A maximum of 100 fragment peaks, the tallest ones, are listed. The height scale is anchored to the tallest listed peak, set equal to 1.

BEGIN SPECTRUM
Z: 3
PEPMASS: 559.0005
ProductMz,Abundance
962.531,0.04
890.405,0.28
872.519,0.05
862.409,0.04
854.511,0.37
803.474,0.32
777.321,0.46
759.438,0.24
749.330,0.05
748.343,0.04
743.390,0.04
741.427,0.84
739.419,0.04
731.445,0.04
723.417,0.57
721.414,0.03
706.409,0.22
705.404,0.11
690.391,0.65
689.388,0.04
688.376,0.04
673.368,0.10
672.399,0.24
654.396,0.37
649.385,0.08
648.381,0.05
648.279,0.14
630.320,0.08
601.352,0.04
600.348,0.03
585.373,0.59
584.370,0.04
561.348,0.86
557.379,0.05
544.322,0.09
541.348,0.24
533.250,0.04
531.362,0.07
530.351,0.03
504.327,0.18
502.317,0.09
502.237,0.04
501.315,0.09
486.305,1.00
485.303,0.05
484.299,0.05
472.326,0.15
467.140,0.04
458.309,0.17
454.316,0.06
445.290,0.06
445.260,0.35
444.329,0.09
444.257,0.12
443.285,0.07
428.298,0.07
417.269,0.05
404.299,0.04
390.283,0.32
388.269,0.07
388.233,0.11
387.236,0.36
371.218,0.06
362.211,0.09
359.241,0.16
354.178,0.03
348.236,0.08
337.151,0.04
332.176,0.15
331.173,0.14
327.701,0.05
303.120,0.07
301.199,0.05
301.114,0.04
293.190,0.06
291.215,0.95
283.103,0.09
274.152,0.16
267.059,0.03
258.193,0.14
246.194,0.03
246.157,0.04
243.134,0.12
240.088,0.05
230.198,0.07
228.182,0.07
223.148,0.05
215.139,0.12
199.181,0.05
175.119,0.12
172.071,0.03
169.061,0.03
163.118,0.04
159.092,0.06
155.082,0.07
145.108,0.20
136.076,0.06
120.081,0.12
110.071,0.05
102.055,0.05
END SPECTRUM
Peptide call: (+144.10)-ELVVSSIIEGNVK(+144.10)
Confidence: near certain, 99%
Mods: an iTRAQ 4-plex tag on the N-terminus and an iTRAQ 4-plex tag on K13
Formula: C69[13C]6H131N17[15N]2O23
Monoisotopic mass: 1673.9807 Da
Precursor error: -0.6 ppm
Backbone bonds with an ion: 12 of 12
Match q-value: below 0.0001
Species: Mus musculus
Observed mass: 1673.980 Da
Order not fixed by the main ion series: none
What each peak is: 291.215: y1, 390.283: y2, 504.327: y3, 561.348: y4, 690.391: y5, 803.474: y6, 274.152: b1, 387.236: b2, 486.305: b3, 585.373: b4, 672.399: b5, 759.438: b6, 872.519: b7, 544.322: y4-NH3, 673.368: y5-NH3, 654.396: b5-H2O, 741.427: b6-H2O, 854.511: b7-H2O, 246.157: a1, 359.241: a2, 458.309: a3, 557.379: a4, 731.445: a6, 172.071: int(GN), 215.139: int(IE-CO), 243.134: int(IE), 283.103: int(EGN-H2O), 301.114: int(EGN), 102.055: Imm-E, 145.108: whole tag

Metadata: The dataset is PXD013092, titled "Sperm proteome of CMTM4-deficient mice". The sample comes from Mus musculus. The sample: material: sperm; itraq mix: Cmtm4 knockout and wild type. Cleavage enzyme: trypsin. The instrument used was Q Exactive.